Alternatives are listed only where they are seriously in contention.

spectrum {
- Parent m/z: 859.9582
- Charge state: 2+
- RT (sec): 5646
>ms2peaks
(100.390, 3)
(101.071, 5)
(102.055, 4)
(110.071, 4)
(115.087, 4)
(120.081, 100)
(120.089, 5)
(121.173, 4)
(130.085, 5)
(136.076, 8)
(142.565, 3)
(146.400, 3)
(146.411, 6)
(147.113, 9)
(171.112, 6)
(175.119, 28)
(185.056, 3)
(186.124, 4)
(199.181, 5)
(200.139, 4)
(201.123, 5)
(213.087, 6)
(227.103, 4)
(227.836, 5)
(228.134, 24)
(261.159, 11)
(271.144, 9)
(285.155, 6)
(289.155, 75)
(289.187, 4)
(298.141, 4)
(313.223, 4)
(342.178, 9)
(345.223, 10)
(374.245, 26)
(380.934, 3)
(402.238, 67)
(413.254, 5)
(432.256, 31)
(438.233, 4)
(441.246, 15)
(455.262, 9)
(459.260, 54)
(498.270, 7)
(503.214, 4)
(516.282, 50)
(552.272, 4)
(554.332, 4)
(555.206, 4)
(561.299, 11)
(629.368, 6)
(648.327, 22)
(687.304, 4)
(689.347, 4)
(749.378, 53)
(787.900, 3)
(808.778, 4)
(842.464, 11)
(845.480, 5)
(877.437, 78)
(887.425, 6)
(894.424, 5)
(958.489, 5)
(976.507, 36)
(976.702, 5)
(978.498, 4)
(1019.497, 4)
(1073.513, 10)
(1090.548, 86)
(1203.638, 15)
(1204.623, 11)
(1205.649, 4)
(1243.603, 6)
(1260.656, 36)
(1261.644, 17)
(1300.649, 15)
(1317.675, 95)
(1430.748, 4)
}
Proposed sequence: [Formyl]-LFIGGLNVQTSESGLR [probable]
Modified residues: formylation on the N-terminus
Elemental formula: C75H123N21O25
Theoretical neutral mass: 1717.8999 Da
Precursor mass error: +1.1 ppm
Intensity explained: 82%
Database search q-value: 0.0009
Protein: Heterogeneous nuclear ribonucleoprotein A0 (HNRNPA0, Q13151)
Precursor neutral mass: 1717.902 Da
Residues the ladder does not order: L1-F2, G14-L15
Matched peaks:
mz,ion
101.071,immonium Q
102.055,immonium E
120.081,immonium F
171.112,int(IG)
175.119,y1
200.139,int(LN-CO)
228.134,int(LN)
261.159,a2
271.144,b2-H2O
285.155,int(GLN)
289.155,b2
342.178,int(NVQ)
345.223,y3
374.245,a3
402.238,b3
432.256,y4
441.246,b4-H2O
455.262,int(LNVQ)
459.260,b4
498.270,b5-H2O
516.282,b5
561.299,y5
629.368,b6
648.327,y6
749.378,y7
877.437,y8
958.489,y9-H2O
976.507,y9
1073.513,y10-NH3
1090.548,y10
1203.638,y11
1260.656,y12
1300.649,y13-NH3
1317.675,y13
1430.748,y14

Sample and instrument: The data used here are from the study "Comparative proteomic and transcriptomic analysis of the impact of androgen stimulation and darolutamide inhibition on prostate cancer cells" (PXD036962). The sample comes from Homo sapiens. The sample: strain: VCaP; material: prostate cancer cell line. Proteins were cut into peptides with trypsin. Recorded with HCD fragmentation (instrument: Q Exactive Plus).